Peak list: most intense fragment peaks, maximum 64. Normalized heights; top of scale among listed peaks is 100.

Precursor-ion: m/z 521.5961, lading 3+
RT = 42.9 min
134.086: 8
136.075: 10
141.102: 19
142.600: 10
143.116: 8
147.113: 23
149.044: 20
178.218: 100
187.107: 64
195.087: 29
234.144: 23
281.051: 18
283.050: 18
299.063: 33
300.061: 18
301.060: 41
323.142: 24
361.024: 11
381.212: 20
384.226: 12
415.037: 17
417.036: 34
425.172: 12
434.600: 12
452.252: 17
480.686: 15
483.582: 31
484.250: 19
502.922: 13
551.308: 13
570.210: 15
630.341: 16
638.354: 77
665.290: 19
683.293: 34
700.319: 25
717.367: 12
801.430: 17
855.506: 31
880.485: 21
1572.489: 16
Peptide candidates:
1) GHQC[Carbamidomethyl]SLK[GG]SVAFSK (very high)
PTMs: carbamidomethylation on C4 and a diglycine remnant of ubiquitin on K7 | Molecular formula: C66H107N21O21S | Monoisotopic mass: 1561.7671 Da | Precursor mass error: -0.4 ppm | Cleavages seen: 10 of 12 | Neutral mass: 1561.766 Da
Identified fragments: [(147.113, "y1"), (234.144, "y2"), (381.212, "y3"), (452.252, "y4"), (551.308, "y5"), (638.354, "y6"), (880.485, "y7"), (195.087, "b2"), (323.142, "b3"), (570.210, "b5"), (683.293, "b6"), (665.290, "b6-H2O"), (700.319, "b12-NH3++")]

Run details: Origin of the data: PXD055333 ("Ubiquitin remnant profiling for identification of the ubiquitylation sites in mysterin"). The analysed material came from Homo sapiens. Experimental condition: strain: HEK293T; material: cells; genotype: mysterin RING finger mutant (H4014N) overexpression; extract: K-ε-GG ubiquitin remnant peptide enrichment. Protein cleavage by trypsin. Peptides were fragmented with HCD and the spectra were recorded on Orbitrap Fusion Lumos.